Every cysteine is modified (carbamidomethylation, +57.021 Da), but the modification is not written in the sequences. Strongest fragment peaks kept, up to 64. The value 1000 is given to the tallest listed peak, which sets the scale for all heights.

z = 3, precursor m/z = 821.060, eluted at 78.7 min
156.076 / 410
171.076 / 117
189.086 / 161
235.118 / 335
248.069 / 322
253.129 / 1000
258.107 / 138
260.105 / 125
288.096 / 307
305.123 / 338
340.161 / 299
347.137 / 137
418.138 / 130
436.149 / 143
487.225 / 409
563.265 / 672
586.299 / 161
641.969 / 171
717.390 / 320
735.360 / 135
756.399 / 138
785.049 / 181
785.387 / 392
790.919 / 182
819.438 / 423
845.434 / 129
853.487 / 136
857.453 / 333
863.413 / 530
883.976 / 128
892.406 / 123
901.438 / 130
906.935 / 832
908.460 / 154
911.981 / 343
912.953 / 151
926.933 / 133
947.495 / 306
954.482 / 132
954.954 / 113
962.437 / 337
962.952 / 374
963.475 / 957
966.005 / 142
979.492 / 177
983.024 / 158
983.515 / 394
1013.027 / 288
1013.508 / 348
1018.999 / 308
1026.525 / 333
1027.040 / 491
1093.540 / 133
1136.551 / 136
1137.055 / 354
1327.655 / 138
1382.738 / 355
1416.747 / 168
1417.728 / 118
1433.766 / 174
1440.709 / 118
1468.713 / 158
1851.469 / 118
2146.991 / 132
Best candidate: STSCVLSSAVHSQCVTGLVFSPH at M+1
Probability: 90%
Share of listed intensity explained: 46% | Species: Homo sapiens | Stretches of unproven order: S1-T2, S3-C4, S8-V10, H11-V15, G17-L18
Peak identities:
156.076 / 410 (y_1)
171.076 / 117 (b_2-H2O)
189.086 / 161 (b_2)
235.118 / 335 (y_4-H2O^2+)
248.069 / 322 (internal SC)
253.129 / 1000 (y_2)
258.107 / 138 (b_3-H2O)
260.105 / 125 (internal CV)
288.096 / 307 (?)
305.123 / 338 (?)
340.161 / 299 (y_3)
347.137 / 137 (internal SCV)
418.138 / 130 (b_4-H2O)
436.149 / 143 (b_4)
487.225 / 409 (y_4)
563.265 / 672 (?)
586.299 / 161 (y_5)
641.969 / 171 (?)
717.390 / 320 (?)
735.360 / 135 (?)
756.399 / 138 (y_7)
785.049 / 181 (?)
785.387 / 392 (?)
790.919 / 182 (?)
819.438 / 423 (?)
845.434 / 129 (?)
853.487 / 136 (?)
857.453 / 333 (y_8)
863.413 / 530 (y_16^2+)
883.976 / 128 (?)
892.406 / 123 (?)
901.438 / 130 (?)
906.935 / 832 (y_17^2+)
908.460 / 154 (?)
911.981 / 343 (?)
912.953 / 151 (?)
926.933 / 133 (?)
947.495 / 306 (?)
954.482 / 132 (y_18-H2O^2+)
954.954 / 113 (y_18-NH3^2+)
962.437 / 337 (?)
962.952 / 374 (?)
963.475 / 957 (y_18^2+)
966.005 / 142 (?)
979.492 / 177 (?)
983.024 / 158 (?)
983.515 / 394 (?)
1013.027 / 288 (y_19^2+)
1013.508 / 348 (?)
1018.999 / 308 (?)
1026.525 / 333 (?)
1027.040 / 491 (?)
1093.540 / 133 (?)
1136.551 / 136 (y_21^2+)
1137.055 / 354 (y_21^2+ isotope)
1327.655 / 138 (?)
1382.738 / 355 (?)
1416.747 / 168 (?)
1417.728 / 118 (?)
1433.766 / 174 (?)
1440.709 / 118 (?)
1468.713 / 158 (y_13)
1851.469 / 118 (?)
2146.991 / 132 (?)

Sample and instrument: Taxonomy: Homo sapiens. The sample: strain: NB4; material: cells; medium: RPMI-1640; method: label-free nanoLC-MS/MS, Q Exactive, Top10 HCD. Dissociation method: HCD.